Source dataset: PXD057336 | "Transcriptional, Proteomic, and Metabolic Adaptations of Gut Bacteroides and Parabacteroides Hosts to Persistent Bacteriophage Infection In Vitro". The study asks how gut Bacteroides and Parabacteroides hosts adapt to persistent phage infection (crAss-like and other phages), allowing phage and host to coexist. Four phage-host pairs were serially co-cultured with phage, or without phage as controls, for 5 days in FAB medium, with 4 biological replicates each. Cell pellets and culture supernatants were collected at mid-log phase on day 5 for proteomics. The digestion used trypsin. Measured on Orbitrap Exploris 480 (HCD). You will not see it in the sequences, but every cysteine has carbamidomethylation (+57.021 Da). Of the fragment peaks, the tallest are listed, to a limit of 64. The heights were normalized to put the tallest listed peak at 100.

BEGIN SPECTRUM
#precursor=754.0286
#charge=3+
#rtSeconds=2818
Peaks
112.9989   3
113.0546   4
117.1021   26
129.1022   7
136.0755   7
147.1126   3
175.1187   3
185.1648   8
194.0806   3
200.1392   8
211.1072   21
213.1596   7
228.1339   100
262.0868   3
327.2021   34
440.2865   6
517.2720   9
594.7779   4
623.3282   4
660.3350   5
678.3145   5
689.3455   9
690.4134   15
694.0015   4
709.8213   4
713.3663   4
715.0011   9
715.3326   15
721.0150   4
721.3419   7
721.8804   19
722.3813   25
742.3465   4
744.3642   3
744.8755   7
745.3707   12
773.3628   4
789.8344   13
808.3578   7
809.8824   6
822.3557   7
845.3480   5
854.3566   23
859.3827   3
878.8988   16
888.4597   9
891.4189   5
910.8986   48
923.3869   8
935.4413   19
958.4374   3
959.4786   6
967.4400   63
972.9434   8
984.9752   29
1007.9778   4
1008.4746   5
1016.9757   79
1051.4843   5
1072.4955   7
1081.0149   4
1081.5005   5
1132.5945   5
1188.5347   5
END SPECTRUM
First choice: VQVILECTEHKDSGM[Oxidation]PGTSR
Confidence: 99%
Molecular formula: C92H154N28O34S2
Error: +0.7 ppm
Intensity explained: 69%
Bond coverage: 12 of 19
Organism: Bacteroides intestinalis
Neutral mass: 2259.064 Da
Residues whose order the peaks leave open: V1-Q2, T8-E9, S13-M15, P16-S19
What each peak is:
b2 228.1339
y18²⁺ 1016.9757
y17²⁺ 967.4400
y16²⁺ 910.8986
b3 327.2021
y18-CH4SO²⁺ 984.9752
y15²⁺ 854.3566
b2-NH3 211.1072
y17-CH4SO²⁺ 935.4413
y16-CH4SO²⁺ 878.8988
y14²⁺ 789.8344
y5 517.2720
int VI-CO 185.1648
y9 923.3869
a2 200.1392
int VI 213.1596
y8 808.3578
y15-CH4SO²⁺ 822.3557
y19-NH3²⁺ 1072.4955
b4 440.2865
y11 1188.5347
y18³⁺ 678.3145
y18-H2O²⁺ iso1 1008.4746
y15-H2O²⁺ 845.3480
y10 1051.4843
y13²⁺ 709.8213
y11²⁺ 594.7779
y18-H2O²⁺ 1007.9778
y1 175.1187
y8-CH4SO 744.3642
int CT 262.0868
y17-H2O²⁺ 958.4374